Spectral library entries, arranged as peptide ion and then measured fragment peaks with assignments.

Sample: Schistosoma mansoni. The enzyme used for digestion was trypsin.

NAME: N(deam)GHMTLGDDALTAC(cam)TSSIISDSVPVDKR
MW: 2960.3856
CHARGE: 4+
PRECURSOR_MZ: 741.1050
mz;Relative;Ion
215.139;39;int. TL
232.075;30;int. AC(cam)
242.113;44;
244.093;96;
258.109;38;
260.107;29;
262.086;33;int. C(cam)T
270.145;42;
288.083;41;int. GDD
299.061;143;
303.214;733;y2
310.115;180;b3
333.123;39;int. TAC(cam)
344.975;32;
359.029;80;
400.129;37;
406.205;96;
418.139;44;
441.156;101;b4
524.193;87;b5-18
524.246;116;
542.204;115;b5
574.278;34;
592.269;198;
614.362;999;y5
637.278;190;b6-18
655.285;206;b6
684.276;92;
713.431;33;y6
718.278;39;
785.322;283;
800.464;377;y7
827.333;52;b8
838.355;45;
856.360;464;
915.486;134;y8
942.361;446;b9
951.431;31;
953.425;38;
969.449;298;
976.454;30;
985.402;65;a10
995.387;71;b10-18
1002.522;849;y9
1013.396;891;b10
1025.470;29;
1054.477;32;
1073.503;48;
1074.520;46;
1087.452;76;
1115.605;768;y10
1126.478;59;b11
1131.569;48;
1153.542;391;
1155.537;105;
1228.686;50;y11
1252.602;183;y24-17(2+)
1315.714;190;y12
1403.774;36;
1503.787;64;y14
1604.181;45;
1741.581;62;
2240.105;43;
2738.947;54;
Probability: 0.98

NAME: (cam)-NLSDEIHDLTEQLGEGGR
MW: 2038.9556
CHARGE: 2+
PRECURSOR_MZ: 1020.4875
mz;Relative;Ion
144.077;42;a1
165.158;26;
172.072;71;b1
175.119;59;y1
188.147;37;
190.053;63;
195.114;29;
240.135;33;
241.294;28;
245.077;55;int. DE
253.094;51;int. HD
257.162;295;a2
268.129;39;b2-17
271.264;32;
285.156;216;b2
289.162;177;y3
296.638;38;
335.101;33;
372.188;34;b3
393.054;123;
393.088;168;
416.298;37;
417.126;55;
447.321;43;
495.206;43;
548.821;45;
588.166;50;
606.172;80;
607.641;46;
616.260;145;b5
705.238;67;
836.901;56;
845.415;88;y8
946.463;340;y9
981.422;205;b8
1027.831;63;
1059.543;475;y10
1080.474;62;
1094.513;85;b9
1174.576;630;y11
1193.561;84;
1311.630;999;y12
1424.704;90;y13
1482.280;73;
1572.207;786;
1572.465;245;
1755.806;195;y16
Probability: 0.85

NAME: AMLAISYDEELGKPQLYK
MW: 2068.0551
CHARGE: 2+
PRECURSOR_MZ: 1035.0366
mz;Relative;Ion
147.113;174;y1
157.134;56;int. LA-28
168.065;52;
173.129;48;int. IS-28
175.090;220;a2
175.119;220;
183.149;42;
185.128;116;int. LA
197.128;55;
201.124;134;int. IS
203.085;606;b2
211.143;44;
213.087;44;
217.135;44;
223.108;77;
226.118;254;int. PQ
227.102;41;
228.134;51;
245.076;91;int. DE
256.165;110;
261.158;51;
271.147;95;
279.097;48;int. YD
310.176;109;y2
311.208;42;
316.168;856;b3
339.202;252;int. PQL
344.163;39;
358.211;48;
366.131;103;int. SYD
374.118;96;int. DEE
387.206;357;b4
392.195;48;
417.211;42;
423.261;162;y3
474.237;39;
487.252;44;
489.249;126;
495.175;47;
502.266;52;int. PQLY
597.410;42;
604.350;43;
606.207;57;
624.210;39;
630.326;400;
648.370;999;y5
717.411;167;
776.463;55;y6
814.461;137;
826.826;41;
833.494;183;y7
946.567;136;y8
1003.518;49;
1017.524;42;
1075.604;90;y9
1173.599;44;
1204.659;99;y10
1210.686;247;
1311.633;46;
1319.680;123;y11
1320.642;59;
1482.751;90;y12
1483.730;52;
1569.765;531;y13
Probability: 0.99

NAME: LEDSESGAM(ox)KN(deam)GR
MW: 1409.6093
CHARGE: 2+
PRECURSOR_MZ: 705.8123
mz;Relative;Ion
99.513;20;
99.766;24;
102.055;117;Imm-E
119.793;20;
128.145;20;
142.893;19;
143.752;20;
173.092;23;
179.381;21;
197.129;35;
199.071;37;int. SE-18
199.881;90;
203.067;47;int. DS
215.113;25;y2-17
215.139;606;a2
217.082;53;int. SE
218.161;20;
228.645;24;
232.140;999;y2
240.383;21;
243.134;355;b2
243.306;20;
245.077;30;int. ED
254.136;20;
278.714;22;
312.155;25;
314.099;120;int. EDS-18
315.070;24;
317.909;26;
332.109;54;int. EDS
332.374;28;
336.526;24;
347.168;166;y3
349.069;26;
357.721;28;
358.161;224;b3
372.952;28;
400.171;42;
404.794;40;
427.184;42;b4-18
445.192;54;b4
475.264;113;y4
499.547;29;
528.561;27;
558.301;163;y5-64
598.235;34;
611.413;30;
622.300;72;y5
629.337;126;y6-64
642.035;34;
686.358;326;y7-64
693.335;42;y6
694.828;35;
750.356;174;y7
773.391;824;y8-64
837.390;490;y8
902.429;169;y9-64
966.431;99;y9
989.464;263;y10-64
1053.465;202;y10
1104.490;636;y11-64
1115.490;50;b11-64
1168.498;328;y11
1410.614;167;prec
Probability: 0.99

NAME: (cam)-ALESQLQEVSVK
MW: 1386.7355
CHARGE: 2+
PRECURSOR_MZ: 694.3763
mz;Relative;Ion
101.071;432;a1
102.055;20;Imm-E
110.071;17;
129.066;12;b1
129.102;52;y1-18
130.086;37;y1-17
141.138;20;
147.113;81;y1
159.113;15;
169.134;94;
175.119;47;
197.128;45;
199.071;18;
214.155;999;a2
215.139;26;int. LE-28
216.098;32;int. SQ
241.082;11;
242.150;241;b2
243.135;30;int. LE
246.181;28;y2
258.108;33;int. QE
286.104;14;
298.140;18;
326.171;24;
327.130;46;int. ESQ-18
329.182;28;int. SQL
333.213;148;y3
341.145;11;
345.141;22;int. ESQ
357.177;29;int. QEV
371.193;113;b3
403.231;22;
426.200;12;
432.282;100;y4
440.214;46;b4-18
457.241;15;int. SQLQ
458.225;41;b4
539.283;25;
543.314;16;y5-18
561.325;81;y5
568.274;51;b5-18
586.283;77;b5
618.357;11;
667.340;12;
671.371;18;y6-18
672.356;41;y6-17
685.351;24;
689.383;118;y6
697.317;47;
699.368;30;b6
715.324;27;
754.371;11;
802.468;205;y7
883.414;12;
913.503;38;y8-17
917.465;13;
930.526;50;y8
985.350;32;
1000.528;12;y9-17
1017.557;334;y9
1128.589;110;y10-18
1146.601;400;y10
1259.672;18;
1387.584;31;
Probability: 0.85